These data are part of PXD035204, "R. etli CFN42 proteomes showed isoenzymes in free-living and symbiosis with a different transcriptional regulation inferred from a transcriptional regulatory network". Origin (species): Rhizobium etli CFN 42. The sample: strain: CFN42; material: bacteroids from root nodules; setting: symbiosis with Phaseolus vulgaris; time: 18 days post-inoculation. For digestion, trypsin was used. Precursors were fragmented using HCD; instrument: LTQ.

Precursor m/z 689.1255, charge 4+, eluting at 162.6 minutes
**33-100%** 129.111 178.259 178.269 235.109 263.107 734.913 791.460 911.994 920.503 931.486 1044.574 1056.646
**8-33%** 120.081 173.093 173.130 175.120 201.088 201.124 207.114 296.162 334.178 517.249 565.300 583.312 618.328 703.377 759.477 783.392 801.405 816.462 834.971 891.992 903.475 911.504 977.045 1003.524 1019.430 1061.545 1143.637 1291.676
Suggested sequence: EALSTVAEIGNSLSTSHPTVGTLSLIR 0.90
Modifications: none
Theoretical neutral mass: 2752.4607 Da
Intensity explained: 50%
Backbone bonds with an ion: 10 of 26
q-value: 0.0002
Protein match: Thiaminase-2/PQQC domain-containing protein (RHE_PF00103, Q2JZJ0)
Taxon: Rhizobium etli
Residues the ladder does not order: E1-A2, L3-E8, S14-H17, P18-V20, G21-I26
Fragment annotation: {"173.093": "a2", "173.130": "int. LS-CO", "175.120": "y1", "201.088": "b2", "201.124": "int. LS", "296.162": "b3-H2O", "583.312": "b6-H2O", "734.913": "y14^2", "759.477": "y7", "783.392": "b8-H2O", "791.460": "y15^2", "801.405": "b8", "834.971": "y16^2", "891.992": "y17^2", "911.504": "y18-H2O^2", "911.994": "y18-NH3^2", "920.503": "y18^2", "977.045": "y19^2", "1056.646": "y10"}